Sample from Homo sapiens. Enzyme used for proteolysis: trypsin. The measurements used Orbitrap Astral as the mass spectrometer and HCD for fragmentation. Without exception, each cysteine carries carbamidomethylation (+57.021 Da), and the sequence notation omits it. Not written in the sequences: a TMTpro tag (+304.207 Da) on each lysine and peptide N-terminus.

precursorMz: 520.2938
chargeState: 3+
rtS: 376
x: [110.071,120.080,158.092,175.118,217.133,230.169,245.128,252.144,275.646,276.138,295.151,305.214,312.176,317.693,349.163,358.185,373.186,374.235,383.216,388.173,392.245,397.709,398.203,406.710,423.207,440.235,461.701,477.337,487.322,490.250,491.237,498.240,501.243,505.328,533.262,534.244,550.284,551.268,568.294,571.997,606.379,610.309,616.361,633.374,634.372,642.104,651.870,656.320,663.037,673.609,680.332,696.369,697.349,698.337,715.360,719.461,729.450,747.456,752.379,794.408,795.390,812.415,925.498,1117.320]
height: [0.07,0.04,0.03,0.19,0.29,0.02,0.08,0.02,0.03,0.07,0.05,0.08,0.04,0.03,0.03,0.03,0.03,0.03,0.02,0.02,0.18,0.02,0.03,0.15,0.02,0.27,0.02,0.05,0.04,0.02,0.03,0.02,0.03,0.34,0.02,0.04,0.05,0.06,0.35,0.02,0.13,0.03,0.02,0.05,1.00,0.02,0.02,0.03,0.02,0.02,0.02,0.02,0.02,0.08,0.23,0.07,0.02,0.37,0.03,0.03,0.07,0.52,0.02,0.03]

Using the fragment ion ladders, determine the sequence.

The neutral mass is 1557.860 Da for the 3+ precursor at m/z 520.2938.

y ions read from the C-terminal end; the starting point is water plus a proton (19.018):
y1 175.118: +156.100 = R
y2 312.176: +137.058 = H
y3 383.216: +71.040 = A
y4 440.235: +57.019 = G
y5 568.294: +128.059 = Q
y6 715.360: +147.066 = F
y7 812.415: +97.055 = P
y8 925.498: +113.083 = L/I
Remainder from the last y ion to MH+: 633.37 = a stretch that the mass alone does not identify

b ions read from the N-terminal end; the starting point is a proton (1.007):
b1 392.245: +391.238 = S with the terminal +304.21
b2 505.328: +113.083 = L/I
b3 634.372: +129.044 = E
b4 747.456: +113.084 = L/I

Peptide: SLELPFQGAHR | calculated mass: 1557.859 Da. Note that the steps do not separate L from I.

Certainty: 99%
Fragment matches: 110.07 (H immonium) | 120.08 (F immonium) | 158.09 (y1-NH3) | 175.12 (y1) | 217.13 (PF-CO internal) | 245.13 (PF internal) | 276.14 (y5-NH3 2+) | 295.15 (y2-NH3) | 305.21 (tag ion) | 312.18 (y2) | 358.19 (y6 2+) | 373.19 (PFQ internal) | 383.22 (y3) | 392.25 (b1) | 406.71 (y7 2+) | 423.21 (y4-NH3) | 440.24 (y4) | 477.34 (a2) | 487.32 (b2-H2O) | 501.24 (PFQGA internal) | 505.33 (b2) | 551.27 (y5-NH3) | 568.29 (y5) | 606.38 (a3) | 616.36 (b3-H2O) | 634.37 (b3) | 698.34 (y6-NH3) | 715.36 (y6) | 719.46 (a4) | 729.45 (b4-H2O) | 747.46 (b4) | 795.39 (y7-NH3) | 812.42 (y7) | 925.50 (y8)